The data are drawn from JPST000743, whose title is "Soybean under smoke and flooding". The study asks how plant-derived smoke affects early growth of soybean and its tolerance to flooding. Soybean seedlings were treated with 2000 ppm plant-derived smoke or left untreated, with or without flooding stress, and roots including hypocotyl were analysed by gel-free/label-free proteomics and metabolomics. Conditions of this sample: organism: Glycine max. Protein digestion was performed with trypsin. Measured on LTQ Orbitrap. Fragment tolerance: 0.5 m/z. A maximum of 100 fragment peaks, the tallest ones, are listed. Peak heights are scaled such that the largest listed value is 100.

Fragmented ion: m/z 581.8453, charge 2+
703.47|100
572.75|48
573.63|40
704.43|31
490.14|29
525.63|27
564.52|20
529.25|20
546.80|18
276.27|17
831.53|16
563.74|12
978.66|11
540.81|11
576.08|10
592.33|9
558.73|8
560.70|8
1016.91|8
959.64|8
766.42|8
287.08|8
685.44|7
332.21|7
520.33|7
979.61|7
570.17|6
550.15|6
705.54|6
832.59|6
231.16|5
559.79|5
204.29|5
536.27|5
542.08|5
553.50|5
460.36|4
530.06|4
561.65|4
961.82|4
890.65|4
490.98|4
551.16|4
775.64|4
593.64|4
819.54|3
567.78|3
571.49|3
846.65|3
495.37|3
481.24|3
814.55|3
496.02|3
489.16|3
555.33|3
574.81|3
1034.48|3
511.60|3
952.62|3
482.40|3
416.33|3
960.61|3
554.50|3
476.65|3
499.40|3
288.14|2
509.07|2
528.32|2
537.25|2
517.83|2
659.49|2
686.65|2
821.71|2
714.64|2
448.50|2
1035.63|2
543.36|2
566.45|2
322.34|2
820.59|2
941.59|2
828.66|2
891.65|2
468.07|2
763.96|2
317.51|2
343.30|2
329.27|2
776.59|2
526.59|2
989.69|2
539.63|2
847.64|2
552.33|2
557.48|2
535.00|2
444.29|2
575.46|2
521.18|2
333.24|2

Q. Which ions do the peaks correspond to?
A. 204.29 is y_2 +GK; 703.47 is y_7; 831.53 is y_8 +K; 978.66 is y_9 +F; 490.14 is y_9++; 525.63 is y_10++ +A; 332.21 is b_3 +IAF; 460.36 is b_4 +K; 846.65 is b_8; 959.64 is b_9 +I; 685.44 is y_7-H2O; 814.55 is y_8-NH3; 941.59 is b_9-H2O; 572.75 is prec-H2O++; 704.43 is y_7 13C; 832.59 is y_8 13C; 847.64 is b_8 13C; 979.61 is y_9 13C

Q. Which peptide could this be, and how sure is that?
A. IAFKPTSTIGK [99%]

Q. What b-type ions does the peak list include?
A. b3, b4, b8 and b9.

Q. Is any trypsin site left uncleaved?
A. Missed cleavages: none.

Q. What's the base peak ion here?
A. The m/z 703.47 peak is y_7, meaning the last 7 residues (PTSTIGK), charge 1+.

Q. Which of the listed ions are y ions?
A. y2, y7, y8, y9 and y10.